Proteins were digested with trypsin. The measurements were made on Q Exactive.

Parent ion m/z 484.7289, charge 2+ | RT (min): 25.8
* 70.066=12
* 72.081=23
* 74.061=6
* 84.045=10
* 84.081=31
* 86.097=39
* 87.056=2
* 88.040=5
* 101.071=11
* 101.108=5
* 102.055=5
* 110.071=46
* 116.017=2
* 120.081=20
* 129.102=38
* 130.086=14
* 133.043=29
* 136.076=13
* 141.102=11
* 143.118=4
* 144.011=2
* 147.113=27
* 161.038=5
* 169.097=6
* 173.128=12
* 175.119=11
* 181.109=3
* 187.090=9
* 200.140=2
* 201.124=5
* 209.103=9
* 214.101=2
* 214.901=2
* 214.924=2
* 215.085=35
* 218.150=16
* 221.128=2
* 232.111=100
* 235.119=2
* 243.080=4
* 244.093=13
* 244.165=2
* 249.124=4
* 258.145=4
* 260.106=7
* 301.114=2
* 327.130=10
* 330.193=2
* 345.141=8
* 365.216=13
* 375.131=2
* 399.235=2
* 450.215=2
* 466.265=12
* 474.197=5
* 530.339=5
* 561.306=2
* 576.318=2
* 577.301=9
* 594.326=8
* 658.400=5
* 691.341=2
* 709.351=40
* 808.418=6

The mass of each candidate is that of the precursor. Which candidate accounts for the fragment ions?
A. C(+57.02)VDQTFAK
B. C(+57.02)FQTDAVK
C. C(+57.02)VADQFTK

Final answer: A, C(+57.02)VDQTFAK.

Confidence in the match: 0.99
Ions assigned:
* 147.113 = y1
* 218.150 = y2
* 365.216 = y3
* 466.265 = y4
* 594.326 = y5
* 709.351 = y6
* 808.418 = y7
* 260.106 = b2
* 375.131 = b3
* 129.102 = y1-H2O
* 130.086 = y1-NH3
* 200.140 = y2-H2O
* 201.124 = y2-NH3
* 576.318 = y5-H2O
* 577.301 = y5-NH3
* 691.341 = y6-H2O
* 133.043 = a1
* 232.111 = a2
* 221.128 = int TF-CO
* 244.093 = int DQ
* 249.124 = int TF
* 327.130 = int DQT-H2O
* 345.141 = int DQT
* 72.081 = imm(V)
* 74.061 = imm(T)
* 84.045 = imm(Q-NH3)
* 84.081 = imm(K-NH3)
* 88.040 = imm(D)
* 101.071 = imm(Q)
* 101.108 = imm(K)
* 120.081 = imm(F)